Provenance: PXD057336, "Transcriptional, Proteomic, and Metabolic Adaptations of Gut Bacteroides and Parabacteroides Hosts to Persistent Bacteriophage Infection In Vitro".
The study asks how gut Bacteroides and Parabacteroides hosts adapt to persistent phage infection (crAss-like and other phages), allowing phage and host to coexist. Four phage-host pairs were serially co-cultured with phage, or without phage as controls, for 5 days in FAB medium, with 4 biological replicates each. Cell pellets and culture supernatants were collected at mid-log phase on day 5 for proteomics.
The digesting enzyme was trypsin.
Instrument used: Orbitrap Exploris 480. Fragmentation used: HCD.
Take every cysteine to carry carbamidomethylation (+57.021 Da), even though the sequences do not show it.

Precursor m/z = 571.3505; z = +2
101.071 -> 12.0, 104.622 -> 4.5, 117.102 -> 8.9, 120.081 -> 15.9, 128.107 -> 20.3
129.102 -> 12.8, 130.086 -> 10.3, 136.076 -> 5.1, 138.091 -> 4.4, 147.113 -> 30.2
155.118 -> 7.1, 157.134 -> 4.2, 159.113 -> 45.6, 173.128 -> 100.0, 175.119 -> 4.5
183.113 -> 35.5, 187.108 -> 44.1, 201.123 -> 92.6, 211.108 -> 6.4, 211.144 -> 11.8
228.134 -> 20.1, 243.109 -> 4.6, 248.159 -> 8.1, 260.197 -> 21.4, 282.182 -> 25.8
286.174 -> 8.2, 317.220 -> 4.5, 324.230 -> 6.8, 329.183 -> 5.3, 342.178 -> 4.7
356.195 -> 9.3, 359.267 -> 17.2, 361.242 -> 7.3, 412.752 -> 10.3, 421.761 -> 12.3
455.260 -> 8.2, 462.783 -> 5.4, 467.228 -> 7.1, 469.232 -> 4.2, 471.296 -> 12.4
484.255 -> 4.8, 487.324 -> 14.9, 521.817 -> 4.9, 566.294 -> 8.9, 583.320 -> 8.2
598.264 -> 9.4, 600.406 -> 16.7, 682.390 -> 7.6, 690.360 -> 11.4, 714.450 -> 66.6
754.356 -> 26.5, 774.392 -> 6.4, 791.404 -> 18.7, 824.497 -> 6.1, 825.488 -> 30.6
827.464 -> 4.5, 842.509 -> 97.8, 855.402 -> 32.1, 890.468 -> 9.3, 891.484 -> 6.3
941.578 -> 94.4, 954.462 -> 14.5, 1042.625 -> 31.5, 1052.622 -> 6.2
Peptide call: VTVQNLQVLK
Estimated confidence: fair, 75%
Other contenders: VTVQNLQVIK (speculative, 25%)
I/L variants: identical fragment masses.
Neutral mass: 1140.686 Da
Annotation (top candidate):
y1	147.113
y2	260.197
y3	359.267
y4	487.324
y5	600.406
y6	714.450
y7	842.509
y7++	421.761
y8	941.578
y8++	471.296
y9	1042.625
y9++	521.817
b2	201.123
y1-H2O	129.102
y1-NH3	130.086
y7-NH3	825.488
y8-NH3++	462.783
b2-H2O	183.113
b3-H2O	282.182
a2	173.128
internal VQ	228.134
internal QN	243.109
internal TVQ	329.183
internal VQN	342.178
internal QNL	356.195
internal VQNL	455.260
internal QNLQ	484.255
imm Q	101.071
Likely co-fragmented peptide: SVVTGVEM(+15.99)FR/2 at m/z 570.79, with y1 175.119, b2 187.108, b3 286.174, y4 598.264, y6 754.356, y7 855.402